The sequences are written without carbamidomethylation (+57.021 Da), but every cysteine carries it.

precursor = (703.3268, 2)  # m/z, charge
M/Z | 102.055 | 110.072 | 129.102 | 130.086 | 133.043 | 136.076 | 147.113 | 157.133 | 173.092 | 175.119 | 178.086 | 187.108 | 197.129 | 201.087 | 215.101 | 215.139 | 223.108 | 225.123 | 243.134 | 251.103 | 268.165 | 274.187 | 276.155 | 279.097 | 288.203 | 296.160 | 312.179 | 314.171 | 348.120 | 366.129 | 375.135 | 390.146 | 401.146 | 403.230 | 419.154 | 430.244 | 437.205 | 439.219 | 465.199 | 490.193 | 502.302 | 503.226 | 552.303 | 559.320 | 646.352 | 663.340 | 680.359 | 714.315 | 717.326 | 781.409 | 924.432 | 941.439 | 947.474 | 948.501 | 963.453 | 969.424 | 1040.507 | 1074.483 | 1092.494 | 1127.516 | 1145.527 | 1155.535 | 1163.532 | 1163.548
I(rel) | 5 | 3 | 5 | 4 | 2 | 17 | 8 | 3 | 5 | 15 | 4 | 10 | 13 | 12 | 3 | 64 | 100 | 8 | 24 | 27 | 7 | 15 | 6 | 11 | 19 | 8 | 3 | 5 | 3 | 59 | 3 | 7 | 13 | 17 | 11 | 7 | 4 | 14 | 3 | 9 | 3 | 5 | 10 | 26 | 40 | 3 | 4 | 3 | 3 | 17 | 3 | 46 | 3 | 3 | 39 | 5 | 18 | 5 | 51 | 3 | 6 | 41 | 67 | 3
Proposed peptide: SYDVCTQLYEK
Confidence: 90%
Explained intensity: 43%
Measured neutral mass: 1404.639 Da
Order not shown by the fragments: S1-Y2
Peak assignments: 147.113 = y1, 276.155 = y2, 439.219 = y3, 552.303 = y4, 680.359 = y5, 781.409 = y6, 941.439 = y7, 1040.507 = y8, 1155.535 = y9, 251.103 = b2, 366.129 = b3, 465.199 = b4, 129.102 = y1-H2O, 130.086 = y1-NH3, 663.340 = y5-NH3, 348.120 = b3-H2O, 223.108 = a2, 437.205 = a4, 375.135 = internal DVC, 390.146 = internal CTQ, 503.226 = internal CTQL, 102.055 = immonium E, 133.043 = immonium C(cam), 136.076 = immonium Y

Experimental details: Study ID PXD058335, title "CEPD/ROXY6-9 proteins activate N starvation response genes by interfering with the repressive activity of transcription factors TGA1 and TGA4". In terms of species, the sample is from Arabidopsis thaliana. Sample conditions: strain: Col-0; material: root; treatment: biotin 150 µM, 1 h; extract: streptavidin pull-down of biotinylated proteins. Protease used: trypsin. Instrument of acquisition: Q Exactive HF. Peaks come from MaxQuant's processed lists, in which most multiply charged fragments are given as 1+.